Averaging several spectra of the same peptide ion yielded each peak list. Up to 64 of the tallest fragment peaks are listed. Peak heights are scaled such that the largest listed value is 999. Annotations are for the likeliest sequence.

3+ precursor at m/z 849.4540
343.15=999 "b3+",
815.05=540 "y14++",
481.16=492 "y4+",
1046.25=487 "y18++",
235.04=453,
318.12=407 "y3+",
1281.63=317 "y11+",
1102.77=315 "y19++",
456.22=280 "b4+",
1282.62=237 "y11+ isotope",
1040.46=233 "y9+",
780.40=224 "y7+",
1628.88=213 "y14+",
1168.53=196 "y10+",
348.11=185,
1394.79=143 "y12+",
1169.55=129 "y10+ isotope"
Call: TQLLM(ox)PFAPHIIQFLDALYNGK 90%
Modifications: oxidation on M5
Theoretical neutral mass: 2545.3403 Da
Share of listed intensity explained: 89%
Cleavages seen: 10 of 21

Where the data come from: Species sampled: Zea mays. MS/MS fragmentation: HCD. MS2 resolution: low (0.5 m/z tolerance).